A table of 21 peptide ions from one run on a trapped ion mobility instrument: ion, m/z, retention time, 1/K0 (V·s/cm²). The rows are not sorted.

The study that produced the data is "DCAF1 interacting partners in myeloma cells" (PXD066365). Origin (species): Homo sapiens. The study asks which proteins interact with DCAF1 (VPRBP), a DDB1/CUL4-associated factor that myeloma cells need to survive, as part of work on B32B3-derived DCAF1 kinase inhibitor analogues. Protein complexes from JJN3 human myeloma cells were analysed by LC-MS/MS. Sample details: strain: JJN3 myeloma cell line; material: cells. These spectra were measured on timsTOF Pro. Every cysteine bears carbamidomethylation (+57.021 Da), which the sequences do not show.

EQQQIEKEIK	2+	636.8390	34.0	0.936
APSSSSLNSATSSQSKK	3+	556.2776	13.2	0.824
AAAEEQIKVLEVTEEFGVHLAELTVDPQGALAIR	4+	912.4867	116.5	1.084
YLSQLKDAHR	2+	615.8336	34.0	0.946
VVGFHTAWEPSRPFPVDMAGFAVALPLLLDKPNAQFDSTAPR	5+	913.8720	111.7	1.054
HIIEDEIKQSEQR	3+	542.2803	45.5	0.834
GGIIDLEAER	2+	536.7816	65.7	0.853
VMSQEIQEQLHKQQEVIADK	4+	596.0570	68.7	0.837
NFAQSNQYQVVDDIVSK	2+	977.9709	84.5	1.119
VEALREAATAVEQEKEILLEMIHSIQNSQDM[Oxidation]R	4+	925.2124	113.6	1.089
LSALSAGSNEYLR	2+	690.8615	65.3	0.930
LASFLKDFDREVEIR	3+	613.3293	88.2	0.887
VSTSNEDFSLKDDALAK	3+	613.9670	63.0	0.814
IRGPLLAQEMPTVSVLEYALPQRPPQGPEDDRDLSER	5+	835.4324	99.5	1.030
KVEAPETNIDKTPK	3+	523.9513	36.5	0.842
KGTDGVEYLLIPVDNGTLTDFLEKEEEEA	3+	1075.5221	112.1	1.065
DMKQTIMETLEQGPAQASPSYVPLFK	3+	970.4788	108.4	0.982
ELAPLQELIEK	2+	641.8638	92.3	0.927
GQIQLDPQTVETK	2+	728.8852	59.6	0.980
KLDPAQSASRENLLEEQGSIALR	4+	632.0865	72.4	0.905
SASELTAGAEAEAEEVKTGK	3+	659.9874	63.5	0.901